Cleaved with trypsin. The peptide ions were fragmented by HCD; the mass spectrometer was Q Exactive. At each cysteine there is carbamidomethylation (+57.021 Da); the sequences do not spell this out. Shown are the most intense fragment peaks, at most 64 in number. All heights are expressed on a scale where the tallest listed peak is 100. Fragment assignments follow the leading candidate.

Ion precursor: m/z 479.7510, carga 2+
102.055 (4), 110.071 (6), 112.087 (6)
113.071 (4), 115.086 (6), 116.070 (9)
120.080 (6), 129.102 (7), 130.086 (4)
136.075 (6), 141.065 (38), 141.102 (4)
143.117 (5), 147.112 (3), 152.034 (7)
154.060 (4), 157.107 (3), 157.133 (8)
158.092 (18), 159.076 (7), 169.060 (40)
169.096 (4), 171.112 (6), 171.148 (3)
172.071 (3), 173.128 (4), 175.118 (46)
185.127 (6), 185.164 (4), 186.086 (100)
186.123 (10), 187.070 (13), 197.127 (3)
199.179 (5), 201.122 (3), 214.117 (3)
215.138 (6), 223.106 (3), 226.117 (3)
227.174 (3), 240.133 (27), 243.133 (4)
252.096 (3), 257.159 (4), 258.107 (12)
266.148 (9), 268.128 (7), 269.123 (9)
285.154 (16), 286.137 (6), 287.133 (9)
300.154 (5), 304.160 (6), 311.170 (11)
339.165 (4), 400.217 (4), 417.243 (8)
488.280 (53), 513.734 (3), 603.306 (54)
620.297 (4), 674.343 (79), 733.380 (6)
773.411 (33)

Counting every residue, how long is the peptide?
Length: 9 residues.

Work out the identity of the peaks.
* 175.12 = y1+ +R
* 304.16 = y2+ +E
* 417.24 = y3+ +L
* 488.28 = y4+ +A
* 603.31 = y5+ +D
* 674.34 = y6+ +A
* 773.41 = y7+ +V
* 186.09 = b2+ +AN
* 285.15 = b3+ +V
* 157.11 = y1-H2O+
* 287.13 = y2-NH3+
* 400.22 = y3-NH3+
* 169.06 = b2-NH3+
* 268.13 = b3-NH3+
* 339.17 = b4-NH3+
* 158.09 = a2+
* 257.16 = a3+
* 143.12 = int. VA-CO
* 157.13 = int. AL-CO
* 159.08 = int. AD-CO
* 171.11 = int. VA
* 185.13 = int. AL
* 186.12 = int. NV-CO
* 187.07 = int. AD
* 214.12 = int. NV
* 215.14 = int. LE-CO
* 243.13 = int. LE
* 258.11 = int. ADA
* 286.14 = int. VAD
* 300.15 = int. DAL
* 102.06 = imm(E)
* 112.09 = imm(R-NH3)

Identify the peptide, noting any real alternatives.
* ANVADALER - secure

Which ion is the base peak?
The ion observed at m/z 186.086 is b2+. It represents the first 2 residues (AN), charge 1+.

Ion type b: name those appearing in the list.
b2 and b3.